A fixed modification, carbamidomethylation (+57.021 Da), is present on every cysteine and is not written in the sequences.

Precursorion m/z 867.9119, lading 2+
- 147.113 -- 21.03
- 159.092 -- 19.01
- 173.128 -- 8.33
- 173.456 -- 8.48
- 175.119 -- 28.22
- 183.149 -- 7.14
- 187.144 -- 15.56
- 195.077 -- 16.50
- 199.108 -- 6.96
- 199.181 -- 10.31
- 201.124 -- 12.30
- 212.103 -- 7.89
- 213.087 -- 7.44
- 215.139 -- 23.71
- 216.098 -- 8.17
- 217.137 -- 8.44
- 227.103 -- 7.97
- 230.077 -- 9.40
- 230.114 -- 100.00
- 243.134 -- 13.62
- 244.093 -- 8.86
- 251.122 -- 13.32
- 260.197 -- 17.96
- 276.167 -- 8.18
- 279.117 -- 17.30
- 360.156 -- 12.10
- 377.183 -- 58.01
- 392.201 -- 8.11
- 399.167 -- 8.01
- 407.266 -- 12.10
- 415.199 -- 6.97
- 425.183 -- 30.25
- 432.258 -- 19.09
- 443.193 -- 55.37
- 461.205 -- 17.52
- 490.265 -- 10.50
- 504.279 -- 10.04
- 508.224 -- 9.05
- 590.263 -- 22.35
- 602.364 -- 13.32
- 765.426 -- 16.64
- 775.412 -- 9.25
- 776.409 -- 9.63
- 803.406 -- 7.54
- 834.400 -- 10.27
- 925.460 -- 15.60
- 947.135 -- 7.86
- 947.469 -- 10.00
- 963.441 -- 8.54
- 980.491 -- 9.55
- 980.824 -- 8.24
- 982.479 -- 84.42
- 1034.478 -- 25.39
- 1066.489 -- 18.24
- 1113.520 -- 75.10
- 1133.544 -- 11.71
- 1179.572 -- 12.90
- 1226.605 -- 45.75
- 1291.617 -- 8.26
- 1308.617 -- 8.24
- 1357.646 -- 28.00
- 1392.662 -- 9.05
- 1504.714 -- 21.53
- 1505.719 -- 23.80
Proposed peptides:
- NDITSAVAEGSADISER - 0.90
Mass error: +1.4 ppm; Explained intensity: 10%; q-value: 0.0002; Species: Fusobacterium nucleatum; Neutral mass: 1733.809 Da
Marked peaks: 175.119 [y1], 230.077 [b2], 504.279 [y4], 834.400 [y8], 963.441 [y9], 1034.478 [y10], 1133.544 [y11], 1291.617 [y13], 1392.662 [y14]
Probable co-eluting peptide: TQFMLMGCYGIGVTR, 2+, precursor 867.42. Ions: 230.114 [b2], 276.167 [y2], 377.183 [b3], 432.258 [y4], 508.224 [b4], 602.364 [y6], 765.426 [y7], 925.460 [y8], 982.479 [y9], 1113.520 [y10], 1226.605 [y11], 1357.646 [y12], 1504.714 [y13]

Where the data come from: The biological material was derived from Fusobacterium nucleatum subsp. nucleatum ATCC 23726. Recorded for this sample: strain: ATCC 23726; material: cells; genome: NZ_CP028109.1. The protease used was trypsin. Data were collected with HCD fragmentation on Orbitrap Fusion.